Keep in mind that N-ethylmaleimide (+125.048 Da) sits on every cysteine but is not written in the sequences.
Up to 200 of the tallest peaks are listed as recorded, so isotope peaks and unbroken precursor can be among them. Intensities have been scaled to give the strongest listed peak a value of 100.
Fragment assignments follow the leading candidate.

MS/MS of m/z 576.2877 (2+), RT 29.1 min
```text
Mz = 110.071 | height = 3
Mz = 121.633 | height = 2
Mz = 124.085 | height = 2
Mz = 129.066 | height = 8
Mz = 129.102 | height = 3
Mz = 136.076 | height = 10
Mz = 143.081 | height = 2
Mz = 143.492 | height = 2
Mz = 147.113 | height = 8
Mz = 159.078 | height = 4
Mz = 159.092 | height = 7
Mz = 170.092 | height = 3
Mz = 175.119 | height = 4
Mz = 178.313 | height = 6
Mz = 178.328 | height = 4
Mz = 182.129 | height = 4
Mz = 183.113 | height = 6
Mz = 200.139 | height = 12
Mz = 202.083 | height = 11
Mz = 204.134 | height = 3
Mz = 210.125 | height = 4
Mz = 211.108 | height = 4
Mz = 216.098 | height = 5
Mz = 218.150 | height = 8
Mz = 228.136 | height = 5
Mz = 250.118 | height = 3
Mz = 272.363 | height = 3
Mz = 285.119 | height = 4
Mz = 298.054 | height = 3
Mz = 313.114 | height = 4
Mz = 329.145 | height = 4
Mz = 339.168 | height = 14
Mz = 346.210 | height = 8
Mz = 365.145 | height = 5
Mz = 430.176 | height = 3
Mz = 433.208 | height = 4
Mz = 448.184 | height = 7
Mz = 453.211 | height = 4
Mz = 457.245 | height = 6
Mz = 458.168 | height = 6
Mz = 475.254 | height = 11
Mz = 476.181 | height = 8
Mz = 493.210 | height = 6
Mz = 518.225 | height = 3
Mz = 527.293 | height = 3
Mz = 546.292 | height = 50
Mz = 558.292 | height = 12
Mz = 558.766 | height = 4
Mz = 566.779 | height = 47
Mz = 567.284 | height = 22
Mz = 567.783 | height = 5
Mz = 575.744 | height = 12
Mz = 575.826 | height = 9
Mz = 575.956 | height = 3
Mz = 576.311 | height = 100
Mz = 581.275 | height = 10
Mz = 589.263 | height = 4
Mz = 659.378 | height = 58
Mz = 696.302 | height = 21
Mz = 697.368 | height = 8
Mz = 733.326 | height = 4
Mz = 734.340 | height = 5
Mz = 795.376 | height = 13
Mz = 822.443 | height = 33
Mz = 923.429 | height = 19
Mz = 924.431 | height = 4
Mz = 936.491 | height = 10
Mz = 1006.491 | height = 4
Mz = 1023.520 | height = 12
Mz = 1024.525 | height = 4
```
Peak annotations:
- 147.113: y1
- 218.150: y2
- 346.210: y3
- 475.254: y4
- 546.292: y5
- 659.378: y6
- 822.443: y7
- 936.491: y8
- 1023.520: y9
- 129.066: b2
- 216.098: b3
- 493.210: b5
- 129.102: y1-H2O
- 200.139: y2-H2O
- 457.245: y4-H2O
- 1006.491: y9-NH3
- 313.114: b4-NH3
- 476.181: b5-NH3
- 589.263: b6-NH3
- 159.078: int AS
- 202.083: int SN
- 329.145: int AEQ
- 136.076: immonium Y
- 1024.525: y9 M+1
Likeliest peptide: GASNYLAEQAK, probability 0.99
PTMs: none; Theoretical neutral mass: 1150.5619 Da; Precursor error: -0.9 ppm; Backbone bonds with an ion: 9 of 10; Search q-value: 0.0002; Measured neutral mass: 1150.561 Da; Residues whose order the peaks leave open: G1-A2

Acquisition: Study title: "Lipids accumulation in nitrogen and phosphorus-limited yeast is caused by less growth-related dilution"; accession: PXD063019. The study's record names Yarrowia lipolytica and Rhodotorula toruloides. The sample: strain: IFO0880; material: cells; method: label-free data-dependent acquisition, Orbitrap Fusion Lumos. The peptides result from digestion with trypsin. How were the ions fragmented? By HCD.